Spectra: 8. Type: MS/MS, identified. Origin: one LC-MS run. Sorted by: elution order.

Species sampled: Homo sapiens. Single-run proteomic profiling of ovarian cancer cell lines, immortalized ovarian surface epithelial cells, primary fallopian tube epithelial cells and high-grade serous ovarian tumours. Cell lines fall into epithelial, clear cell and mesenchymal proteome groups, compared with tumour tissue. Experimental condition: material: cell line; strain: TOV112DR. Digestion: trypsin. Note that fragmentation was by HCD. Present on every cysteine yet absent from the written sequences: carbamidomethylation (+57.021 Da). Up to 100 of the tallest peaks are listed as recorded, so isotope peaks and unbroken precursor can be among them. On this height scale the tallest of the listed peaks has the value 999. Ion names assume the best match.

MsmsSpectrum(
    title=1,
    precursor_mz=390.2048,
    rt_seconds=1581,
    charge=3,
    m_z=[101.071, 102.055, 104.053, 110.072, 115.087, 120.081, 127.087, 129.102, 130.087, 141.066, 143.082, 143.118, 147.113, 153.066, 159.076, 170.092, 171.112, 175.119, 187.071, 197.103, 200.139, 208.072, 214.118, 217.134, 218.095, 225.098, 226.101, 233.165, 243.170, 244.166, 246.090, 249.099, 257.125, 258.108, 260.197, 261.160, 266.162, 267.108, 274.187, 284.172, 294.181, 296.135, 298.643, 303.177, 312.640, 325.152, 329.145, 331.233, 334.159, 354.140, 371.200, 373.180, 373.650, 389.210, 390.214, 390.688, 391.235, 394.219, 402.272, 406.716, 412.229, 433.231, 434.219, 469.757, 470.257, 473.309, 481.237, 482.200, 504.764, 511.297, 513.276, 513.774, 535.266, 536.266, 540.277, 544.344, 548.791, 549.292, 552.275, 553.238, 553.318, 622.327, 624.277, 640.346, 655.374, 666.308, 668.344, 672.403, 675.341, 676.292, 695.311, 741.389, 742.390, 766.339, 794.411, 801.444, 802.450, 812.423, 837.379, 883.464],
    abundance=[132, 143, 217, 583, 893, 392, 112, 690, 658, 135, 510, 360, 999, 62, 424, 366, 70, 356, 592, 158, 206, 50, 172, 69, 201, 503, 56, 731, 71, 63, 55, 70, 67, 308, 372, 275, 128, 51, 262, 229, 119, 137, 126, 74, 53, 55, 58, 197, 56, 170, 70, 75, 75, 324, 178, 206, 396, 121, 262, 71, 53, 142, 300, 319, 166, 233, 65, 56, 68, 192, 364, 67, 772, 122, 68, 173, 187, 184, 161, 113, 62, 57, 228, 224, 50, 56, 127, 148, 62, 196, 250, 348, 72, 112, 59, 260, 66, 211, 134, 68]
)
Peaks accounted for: y1 at 147.11, y2 at 260.20, y3 at 331.23, y4 at 402.27, y5 at 473.31, y6 at 544.34, y7 at 672.40, y8 at 801.44, y9 2+ at 469.76, y10 2+ at 513.28, y11 2+ at 548.79, b2 at 143.08, b6 at 624.28, b6 2+ at 312.64, b7 at 695.31, b9 at 837.38, y1-H2O at 129.10, y1-NH3 at 130.09, y2-NH3 at 243.17, y7-NH3 at 655.37, y10-NH3 2+ at 504.76, y11-NH3 2+ at 540.28, a2 at 115.09, int. AAA at 214.12, int. ASH at 296.14, int. EQA at 329.15, int. SHE at 354.14, int. SHEQ at 482.20, imm. Q at 101.07, imm. E at 102.06, imm. H at 110.07, y9 2+ 13C at 470.26, y10 2+ 13C at 513.77, y11 2+ 13C at 549.29, y8 13C at 802.45
ID: AASHEQAAAALK at M+1 [probable]
Modifications: none | Calculated monoisotopic mass: 1166.6044 Da | Intensity explained: 43%

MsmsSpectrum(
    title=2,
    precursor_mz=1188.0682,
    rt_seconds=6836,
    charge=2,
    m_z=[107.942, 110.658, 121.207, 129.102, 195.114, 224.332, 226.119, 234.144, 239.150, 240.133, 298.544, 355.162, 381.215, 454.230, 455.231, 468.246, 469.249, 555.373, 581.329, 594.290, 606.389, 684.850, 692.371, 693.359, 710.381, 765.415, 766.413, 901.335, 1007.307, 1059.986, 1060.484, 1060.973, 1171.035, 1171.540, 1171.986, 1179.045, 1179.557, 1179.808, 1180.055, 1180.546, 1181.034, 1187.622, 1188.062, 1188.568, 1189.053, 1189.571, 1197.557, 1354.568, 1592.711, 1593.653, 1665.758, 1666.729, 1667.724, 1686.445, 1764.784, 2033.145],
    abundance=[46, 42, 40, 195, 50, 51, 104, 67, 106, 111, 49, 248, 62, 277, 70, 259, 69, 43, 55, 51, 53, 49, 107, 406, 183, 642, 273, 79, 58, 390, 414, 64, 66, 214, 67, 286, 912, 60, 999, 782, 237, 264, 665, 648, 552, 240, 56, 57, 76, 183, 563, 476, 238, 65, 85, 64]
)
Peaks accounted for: y2 at 234.14, y3 at 381.22, y4 at 468.25, y5 at 581.33, y7 at 765.42, y11 at 1197.56, y15 at 1665.76, y16 at 1764.78, y19 2+ at 1059.99, b6 at 710.38, y1-H2O at 129.10, b2-H2O at 239.15, b2-NH3 at 240.13, b5-NH3 at 594.29, b6-H2O at 692.37, b6-NH3 at 693.36, b14-H2O at 1592.71, prec-H2O 2+ at 1179.05, prec-NH3 2+ at 1179.56, prec 2+ at 1188.06, int. PQ at 226.12, int. PQE at 355.16, int. PQEV at 454.23, int. PQEV 13C at 455.23, y4 13C at 469.25, y7 13C at 766.41, y19 2+ 13C at 1060.48, prec-NH3 2+ 13C at 1180.06, prec 2+ 13C at 1188.57
ID: QKPQEVPQENGMEDPSISFSK [probable]
Modifications: none | Calculated monoisotopic mass: 2374.1111 Da | Intensity explained: 67%

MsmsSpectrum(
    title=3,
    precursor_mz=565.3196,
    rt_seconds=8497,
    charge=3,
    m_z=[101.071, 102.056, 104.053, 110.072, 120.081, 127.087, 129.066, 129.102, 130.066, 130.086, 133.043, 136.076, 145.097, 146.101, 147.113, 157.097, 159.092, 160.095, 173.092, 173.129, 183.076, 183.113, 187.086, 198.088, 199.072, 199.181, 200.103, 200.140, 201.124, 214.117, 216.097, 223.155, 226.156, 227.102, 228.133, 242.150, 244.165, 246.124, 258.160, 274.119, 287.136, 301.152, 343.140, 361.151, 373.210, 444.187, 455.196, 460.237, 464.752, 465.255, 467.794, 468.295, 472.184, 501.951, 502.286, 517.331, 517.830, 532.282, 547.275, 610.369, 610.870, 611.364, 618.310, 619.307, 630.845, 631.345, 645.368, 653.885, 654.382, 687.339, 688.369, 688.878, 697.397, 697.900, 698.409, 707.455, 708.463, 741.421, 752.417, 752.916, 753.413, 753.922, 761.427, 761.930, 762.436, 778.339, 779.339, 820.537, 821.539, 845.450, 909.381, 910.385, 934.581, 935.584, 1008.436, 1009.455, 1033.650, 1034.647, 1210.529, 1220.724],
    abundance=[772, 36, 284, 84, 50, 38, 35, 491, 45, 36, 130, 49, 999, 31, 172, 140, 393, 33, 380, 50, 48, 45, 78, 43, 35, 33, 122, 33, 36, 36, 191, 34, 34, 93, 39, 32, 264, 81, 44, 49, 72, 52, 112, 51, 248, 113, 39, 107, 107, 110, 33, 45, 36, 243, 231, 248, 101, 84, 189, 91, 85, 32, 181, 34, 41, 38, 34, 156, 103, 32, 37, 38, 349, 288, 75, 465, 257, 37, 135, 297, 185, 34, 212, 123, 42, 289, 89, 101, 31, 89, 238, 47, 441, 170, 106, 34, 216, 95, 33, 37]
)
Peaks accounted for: y1 at 147.11, y2 at 244.17, y6 at 707.46, y7 at 820.54, y8 at 934.58, y8 2+ at 467.79, y9 at 1033.65, y9 2+ at 517.33, y10 2+ at 610.37, y11 2+ at 653.89, y12 2+ at 697.40, y13 2+ at 761.43, b2 at 173.09, b3 at 301.15, y1-H2O at 129.10, y1-NH3 at 130.09, y2-H2O at 226.16, y11-NH3 2+ at 645.37, y13-H2O 2+ at 752.42, y13-NH3 2+ at 752.92, a2 at 145.10, int. QS-H2O at 198.09, int. AQ at 200.10, int. NL-CO at 200.14, int. VN at 214.12, int. QS at 216.10, int. NL at 228.13, int. SW-CO at 246.12, int. SW at 274.12, int. AQS at 287.14, int. SSW-H2O at 343.14, int. SSW at 361.15, imm. Q at 101.07, imm. W at 159.09, a2 13C at 146.10, imm. W 13C at 160.10, y9 2+ 13C at 517.83, y10 2+ 13C at 610.87, y11 2+ 13C at 654.38, y12 2+ 13C at 697.90, y6 13C at 708.46, y13-NH3 2+ 13C at 753.41, y13 2+ 13C at 761.93, y13 2+ 13C2 at 762.44, y7 13C at 821.54, y8 13C at 935.58, y9 13C at 1034.65
ID: TAQSSWVNLPRPLPK [secure]
Modifications: none | Calculated monoisotopic mass: 1692.9311 Da | Intensity explained: 66%

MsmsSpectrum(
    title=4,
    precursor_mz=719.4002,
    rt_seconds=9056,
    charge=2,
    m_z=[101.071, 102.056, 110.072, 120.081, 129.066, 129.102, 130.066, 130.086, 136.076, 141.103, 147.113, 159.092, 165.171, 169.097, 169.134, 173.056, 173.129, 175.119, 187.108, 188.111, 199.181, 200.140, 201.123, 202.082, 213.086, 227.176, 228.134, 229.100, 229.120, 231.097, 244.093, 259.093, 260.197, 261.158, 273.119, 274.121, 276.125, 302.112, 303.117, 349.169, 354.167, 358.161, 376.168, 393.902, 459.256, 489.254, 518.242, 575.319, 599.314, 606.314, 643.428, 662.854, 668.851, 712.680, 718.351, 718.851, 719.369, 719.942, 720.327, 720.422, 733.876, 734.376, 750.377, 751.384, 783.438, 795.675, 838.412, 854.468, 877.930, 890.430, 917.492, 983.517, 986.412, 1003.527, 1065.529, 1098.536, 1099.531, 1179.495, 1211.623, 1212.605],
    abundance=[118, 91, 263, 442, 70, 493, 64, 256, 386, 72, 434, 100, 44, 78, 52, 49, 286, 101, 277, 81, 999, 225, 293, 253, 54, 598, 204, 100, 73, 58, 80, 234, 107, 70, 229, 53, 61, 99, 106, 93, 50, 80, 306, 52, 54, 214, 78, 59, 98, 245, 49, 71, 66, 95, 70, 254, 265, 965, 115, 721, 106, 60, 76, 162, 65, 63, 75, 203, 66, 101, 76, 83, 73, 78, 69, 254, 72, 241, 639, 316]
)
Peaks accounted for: y1 at 147.11, y3 at 349.17, y5 at 599.31, y7 at 783.44, y8 at 854.47, y9 at 983.52, y10 at 1098.54, y11 at 1211.62, y11 2+ at 606.31, y12 2+ at 662.85, b2 at 227.18, y1-H2O at 129.10, y1-NH3 at 130.09, a2 at 199.18, int. LDE at 358.16, imm. E at 102.06, imm. H at 110.07, y10 13C at 1099.53
ID: IILDEAALHLSDK [secure]
Modifications: none | Calculated monoisotopic mass: 1436.7875 Da | Intensity explained: 35%

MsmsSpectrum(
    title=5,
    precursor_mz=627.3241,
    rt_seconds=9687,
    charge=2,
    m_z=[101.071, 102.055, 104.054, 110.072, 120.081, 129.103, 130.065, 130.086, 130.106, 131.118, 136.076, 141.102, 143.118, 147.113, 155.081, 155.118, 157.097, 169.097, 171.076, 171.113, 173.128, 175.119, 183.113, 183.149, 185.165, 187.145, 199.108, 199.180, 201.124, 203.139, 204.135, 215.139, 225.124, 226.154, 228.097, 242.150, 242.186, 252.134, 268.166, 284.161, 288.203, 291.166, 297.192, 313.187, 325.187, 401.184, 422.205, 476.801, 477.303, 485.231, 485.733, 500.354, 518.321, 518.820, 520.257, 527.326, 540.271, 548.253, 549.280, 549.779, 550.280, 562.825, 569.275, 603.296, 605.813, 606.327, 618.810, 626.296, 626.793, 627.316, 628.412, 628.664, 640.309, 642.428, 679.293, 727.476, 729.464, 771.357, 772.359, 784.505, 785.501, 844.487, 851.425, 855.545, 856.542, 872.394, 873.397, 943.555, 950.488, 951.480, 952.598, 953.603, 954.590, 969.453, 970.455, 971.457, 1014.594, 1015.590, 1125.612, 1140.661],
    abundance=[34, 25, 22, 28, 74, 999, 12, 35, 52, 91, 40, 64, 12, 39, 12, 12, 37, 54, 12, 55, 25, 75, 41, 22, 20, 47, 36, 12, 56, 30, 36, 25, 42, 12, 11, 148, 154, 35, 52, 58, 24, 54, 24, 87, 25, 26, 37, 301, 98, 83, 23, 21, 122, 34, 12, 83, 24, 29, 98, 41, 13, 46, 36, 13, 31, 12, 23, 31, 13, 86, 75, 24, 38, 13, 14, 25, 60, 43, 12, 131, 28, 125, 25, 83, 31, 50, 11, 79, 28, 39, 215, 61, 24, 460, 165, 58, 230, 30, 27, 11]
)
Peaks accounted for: y1 at 147.11, y2 at 204.14, y3 at 291.17, y4 at 422.21, y5 at 569.28, y6 at 640.31, y7 at 771.36, y8 at 872.39, y9 at 969.45, y9 2+ at 485.23, y10 2+ at 549.28, b1 at 157.10, y1-NH3 at 130.09, y10-H2O 2+ at 540.27, b2-NH3 at 268.17, a1 at 129.10, prec-NH3 2+ at 618.81, int. PTMA at 401.18, int. PTMAF at 548.25, int. PTMAFM at 679.29, imm. M at 104.05, imm. F at 120.08, a1 13C at 130.11, y9 2+ 13C at 485.73, y10 2+ 13C at 549.78, y10 2+ 13C2 at 550.28, y7 13C at 772.36, y8 13C at 873.40, y9 13C at 970.46, y9 13C2 at 971.46
ID: (carb)-LKPTMAFMSGK [secure]
Modifications: carbamylation on the N-terminus | Calculated monoisotopic mass: 1252.6308 Da | Intensity explained: 42%

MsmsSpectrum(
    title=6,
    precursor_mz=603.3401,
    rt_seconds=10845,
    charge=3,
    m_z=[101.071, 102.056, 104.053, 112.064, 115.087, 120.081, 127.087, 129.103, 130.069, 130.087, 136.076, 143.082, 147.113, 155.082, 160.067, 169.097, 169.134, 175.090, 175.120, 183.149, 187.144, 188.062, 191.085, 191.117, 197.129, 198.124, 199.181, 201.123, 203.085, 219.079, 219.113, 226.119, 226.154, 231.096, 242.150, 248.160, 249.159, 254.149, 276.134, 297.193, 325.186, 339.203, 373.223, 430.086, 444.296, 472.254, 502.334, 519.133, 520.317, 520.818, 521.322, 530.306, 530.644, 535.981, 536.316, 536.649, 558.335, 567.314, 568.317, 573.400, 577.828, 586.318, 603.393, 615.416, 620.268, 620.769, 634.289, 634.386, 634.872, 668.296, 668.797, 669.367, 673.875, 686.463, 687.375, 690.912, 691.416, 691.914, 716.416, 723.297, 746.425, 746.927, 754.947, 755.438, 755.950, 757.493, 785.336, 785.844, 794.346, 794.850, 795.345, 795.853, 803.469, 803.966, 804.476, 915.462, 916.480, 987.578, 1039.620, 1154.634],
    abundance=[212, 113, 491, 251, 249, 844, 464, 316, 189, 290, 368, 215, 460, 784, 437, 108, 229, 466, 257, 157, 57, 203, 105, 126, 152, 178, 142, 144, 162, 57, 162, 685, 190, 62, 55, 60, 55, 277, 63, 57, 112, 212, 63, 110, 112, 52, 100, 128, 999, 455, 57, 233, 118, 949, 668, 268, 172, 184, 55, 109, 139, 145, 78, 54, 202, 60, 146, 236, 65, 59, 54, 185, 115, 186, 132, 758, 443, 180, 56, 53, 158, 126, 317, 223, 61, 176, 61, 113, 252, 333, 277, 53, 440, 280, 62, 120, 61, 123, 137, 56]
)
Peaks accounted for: y1 at 147.11, y9 at 1039.62, y9 2+ at 520.32, y10 at 1154.63, y10 2+ at 577.83, y12 2+ at 690.91, y13 2+ at 754.95, y14 2+ at 803.47, y14 3+ at 535.98, b2 at 203.09, y1-H2O at 129.10, y1-NH3 at 130.09, y13-NH3 2+ at 746.43, a2 at 175.09, int. PQL at 339.20, int. PQLID at 567.31, imm. Q at 101.07, imm. E at 102.06, imm. M at 104.05, y9 2+ 13C at 520.82, y9 2+ 13C2 at 521.32, y14 3+ 13C at 536.32, y14 3+ 13C2 at 536.65, int. PQLID 13C at 568.32, y12 2+ 13C at 691.42, y12 2+ 13C2 at 691.91, y13-NH3 2+ 13C at 746.93, y14 2+ 13C at 803.97
ID: MAPQLIDPVRLEQGIK [probable]
Modifications: none | Calculated monoisotopic mass: 1807.0026 Da | Intensity explained: 43%

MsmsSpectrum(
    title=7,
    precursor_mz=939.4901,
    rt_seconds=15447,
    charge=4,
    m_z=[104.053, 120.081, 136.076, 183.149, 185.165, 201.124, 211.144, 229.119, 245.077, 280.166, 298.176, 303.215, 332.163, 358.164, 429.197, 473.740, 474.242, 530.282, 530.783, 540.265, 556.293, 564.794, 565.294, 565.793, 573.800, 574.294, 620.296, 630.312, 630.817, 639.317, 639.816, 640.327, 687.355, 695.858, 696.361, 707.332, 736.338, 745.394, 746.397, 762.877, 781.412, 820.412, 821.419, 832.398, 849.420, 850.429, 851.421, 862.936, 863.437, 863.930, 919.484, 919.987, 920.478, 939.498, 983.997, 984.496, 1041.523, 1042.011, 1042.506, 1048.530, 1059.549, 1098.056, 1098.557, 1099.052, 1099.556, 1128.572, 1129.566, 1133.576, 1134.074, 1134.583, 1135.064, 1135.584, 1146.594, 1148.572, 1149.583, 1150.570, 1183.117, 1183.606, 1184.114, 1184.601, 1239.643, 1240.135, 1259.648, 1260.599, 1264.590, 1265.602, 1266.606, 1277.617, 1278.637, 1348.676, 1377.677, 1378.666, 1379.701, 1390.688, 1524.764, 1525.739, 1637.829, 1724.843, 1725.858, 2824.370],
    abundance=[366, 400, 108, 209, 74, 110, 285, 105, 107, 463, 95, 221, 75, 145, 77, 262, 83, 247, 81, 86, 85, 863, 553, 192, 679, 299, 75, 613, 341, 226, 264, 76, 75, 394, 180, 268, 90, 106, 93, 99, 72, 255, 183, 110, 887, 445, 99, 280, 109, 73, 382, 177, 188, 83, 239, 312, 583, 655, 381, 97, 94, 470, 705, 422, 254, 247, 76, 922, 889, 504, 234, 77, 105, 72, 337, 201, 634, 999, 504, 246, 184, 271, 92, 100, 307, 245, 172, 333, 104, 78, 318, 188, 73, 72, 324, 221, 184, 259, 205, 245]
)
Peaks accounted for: y2 at 303.22, y5 at 620.30, y6 at 707.33, y7 at 820.41, y8 at 919.48, y9 at 1048.53, y10 at 1149.58, y11 at 1264.59, y12 at 1377.68, y13 at 1524.76, y13 2+ at 762.88, y14 at 1637.83, y15 at 1724.84, y15 2+ at 862.94, y17 2+ at 984.00, y18 2+ at 1041.52, y19 2+ at 1098.06, y20 2+ at 1133.58, y21 2+ at 1183.12, y22 2+ at 1239.64, y24 2+ at 1348.68, b6 at 736.34, b7 at 849.42, b8 2+ at 473.74, b9 at 1059.55, b9 2+ at 530.28, b10 at 1146.59, b10 2+ at 573.80, b11 at 1277.62, b11 2+ at 639.32, b12 at 1390.69, b12 2+ at 695.86, b13 2+ at 745.39, b7-NH3 at 832.40, b10-H2O at 1128.57, b10-H2O 2+ at 564.79, b11-NH3 at 1260.60, b11-H2O 2+ at 630.31, b12-NH3 2+ at 687.36, a7 at 821.42, int. LP-CO at 183.15, int. LS at 201.12, int. LP at 211.14, int. DL at 229.12, int. DE at 245.08, int. PLS-H2O at 280.17, int. PLS at 298.18, int. LSM at 332.16, int. AIDE at 429.20, imm. M at 104.05, imm. F at 120.08, b8 2+ 13C at 474.24, b9 2+ 13C at 530.78, b10-H2O 2+ 13C at 565.29, b10-H2O 2+ 13C2 at 565.79, b11-H2O 2+ 13C at 630.82, b11 2+ 13C at 639.82, b12 2+ 13C at 696.36, b7 13C at 850.43, y15 2+ 13C at 863.44, y17 2+ 13C at 984.50, y19 2+ 13C at 1098.56, y19 2+ 13C2 at 1099.05, y19 2+ 13C3 at 1099.56, b10-H2O 13C at 1129.57, y20 2+ 13C at 1134.07, y20 2+ 13C2 at 1134.58, y22 2+ 13C at 1240.14, y11 13C at 1265.60, y11 13C2 at 1266.61, y15 13C at 1725.86
ID: QIHNQDLPLSMIVAIDEISLFLDTEVLSSDDRK [secure]
Modifications: none | Calculated monoisotopic mass: 3753.9135 Da | Intensity explained: 78%

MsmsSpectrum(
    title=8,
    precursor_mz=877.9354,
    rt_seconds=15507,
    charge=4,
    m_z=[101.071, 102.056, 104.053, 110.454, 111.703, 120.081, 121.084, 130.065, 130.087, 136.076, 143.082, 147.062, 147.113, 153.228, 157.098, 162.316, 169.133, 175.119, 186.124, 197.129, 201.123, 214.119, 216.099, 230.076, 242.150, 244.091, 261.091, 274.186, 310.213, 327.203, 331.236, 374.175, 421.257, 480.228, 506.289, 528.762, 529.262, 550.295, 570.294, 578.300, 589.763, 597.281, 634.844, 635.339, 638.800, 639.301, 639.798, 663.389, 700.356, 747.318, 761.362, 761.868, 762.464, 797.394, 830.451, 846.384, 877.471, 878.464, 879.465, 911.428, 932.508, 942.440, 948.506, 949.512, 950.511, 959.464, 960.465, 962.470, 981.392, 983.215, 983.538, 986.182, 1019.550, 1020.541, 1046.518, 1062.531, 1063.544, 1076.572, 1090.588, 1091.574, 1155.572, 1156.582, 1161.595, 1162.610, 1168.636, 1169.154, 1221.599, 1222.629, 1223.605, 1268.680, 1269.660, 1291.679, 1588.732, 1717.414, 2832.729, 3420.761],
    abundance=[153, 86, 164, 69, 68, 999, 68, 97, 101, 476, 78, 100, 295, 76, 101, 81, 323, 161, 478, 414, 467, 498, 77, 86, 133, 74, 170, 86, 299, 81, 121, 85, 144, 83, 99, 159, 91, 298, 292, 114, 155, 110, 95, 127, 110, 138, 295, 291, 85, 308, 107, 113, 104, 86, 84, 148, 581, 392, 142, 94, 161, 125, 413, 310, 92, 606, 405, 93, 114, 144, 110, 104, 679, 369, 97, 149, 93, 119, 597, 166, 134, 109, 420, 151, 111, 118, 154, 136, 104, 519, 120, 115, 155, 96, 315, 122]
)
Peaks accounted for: y1 at 175.12, y2 at 274.19, y3 at 421.26, y4 at 550.30, y5 at 663.39, y6 at 762.46, y8 at 948.51, y9 at 1019.55, y10 at 1090.59, b7 at 747.32, b8 at 846.38, b9 at 959.46, b11 at 1155.57, b12 at 1268.68, y19-H2O 2+ at 1046.52, b9-NH3 at 942.44, int. AAA at 214.12, int. VIP at 310.21, int. NVI at 327.20, int. LME at 374.18, int. PVLME at 570.29, imm. E at 102.06, imm. M at 104.05, imm. F at 120.08, imm. F 13C at 121.08, y8 13C at 949.51, y8 13C2 at 950.51, b9 13C at 960.47, b11 13C at 1156.58
ID: FPDMAANVIPVLMEFLSDNNEAAAADVLEFVR [probable]
Modifications: none | Calculated monoisotopic mass: 3507.7054 Da | Intensity explained: 43%